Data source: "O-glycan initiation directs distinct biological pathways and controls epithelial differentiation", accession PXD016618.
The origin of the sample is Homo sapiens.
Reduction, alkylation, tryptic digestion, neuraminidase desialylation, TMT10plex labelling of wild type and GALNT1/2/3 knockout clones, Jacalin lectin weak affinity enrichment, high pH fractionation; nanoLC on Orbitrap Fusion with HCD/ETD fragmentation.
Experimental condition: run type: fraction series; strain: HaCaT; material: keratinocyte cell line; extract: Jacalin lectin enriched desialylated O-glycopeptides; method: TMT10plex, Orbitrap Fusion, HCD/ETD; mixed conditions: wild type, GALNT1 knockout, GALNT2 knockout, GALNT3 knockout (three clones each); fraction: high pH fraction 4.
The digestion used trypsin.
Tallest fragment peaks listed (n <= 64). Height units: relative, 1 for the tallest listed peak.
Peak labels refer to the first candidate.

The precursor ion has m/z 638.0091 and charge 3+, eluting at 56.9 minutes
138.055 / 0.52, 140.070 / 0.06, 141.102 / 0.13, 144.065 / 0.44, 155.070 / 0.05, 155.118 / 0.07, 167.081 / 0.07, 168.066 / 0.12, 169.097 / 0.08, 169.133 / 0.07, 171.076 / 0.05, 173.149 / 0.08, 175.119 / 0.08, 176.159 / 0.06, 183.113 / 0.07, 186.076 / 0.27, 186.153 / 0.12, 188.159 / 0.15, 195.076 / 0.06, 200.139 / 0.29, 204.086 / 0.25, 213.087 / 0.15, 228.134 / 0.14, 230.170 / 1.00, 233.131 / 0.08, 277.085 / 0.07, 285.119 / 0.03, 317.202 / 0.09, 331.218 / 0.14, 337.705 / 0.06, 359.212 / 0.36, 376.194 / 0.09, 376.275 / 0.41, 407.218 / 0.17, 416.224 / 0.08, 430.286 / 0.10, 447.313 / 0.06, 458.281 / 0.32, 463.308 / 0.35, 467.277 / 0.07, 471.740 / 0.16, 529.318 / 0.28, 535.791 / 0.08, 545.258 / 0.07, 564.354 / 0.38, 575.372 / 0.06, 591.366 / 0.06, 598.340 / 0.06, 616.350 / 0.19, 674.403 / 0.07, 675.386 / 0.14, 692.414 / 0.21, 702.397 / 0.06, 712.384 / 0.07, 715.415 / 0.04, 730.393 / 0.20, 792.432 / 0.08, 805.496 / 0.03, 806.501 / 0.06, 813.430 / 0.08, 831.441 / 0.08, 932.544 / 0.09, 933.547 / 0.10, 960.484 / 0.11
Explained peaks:
| m/z | ion |
|---|---|
| 376.275 | y1 +K[TMT6plex] |
| 463.308 | y2 +S |
| 564.354 | y3 +T |
| 692.414 | y4 +Q |
| 805.496 | y5 +I |
| 359.212 | b1 +[TMT6plex]-E |
| 458.281 | b2 +V |
| 529.318 | b3 +A |
| 616.350 | b4 +S |
| 730.393 | b5 +N |
| 831.441 | b6 +T |
| 960.484 | b7 +E |
| 674.403 | y4-H2O |
| 675.386 | y4-NH3 |
| 337.705 | y4-H2O++ |
| 598.340 | b4-H2O |
| 712.384 | b5-H2O |
| 813.430 | b6-H2O |
| 331.218 | a1 |
| 430.286 | a2 |
| 702.397 | a5 |
| 230.170 | cleaved tag |
Best hit: [TMT6plex]-EVASNTEM[Oxidation]IQTSK[TMT6plex] (confidence 0.99)
PTMs: a TMT 6/10/11-plex tag on the N-terminus, oxidation on M8 and a TMT 6/10/11-plex tag on K13 | Error: +1.6 ppm | Backbone bonds with an ion: 12 of 12 | Protein: Keratin, type I cytoskeletal 15 (KRT15, P19012) | Species: Homo sapiens | Precursor neutral mass: 1911.005 Da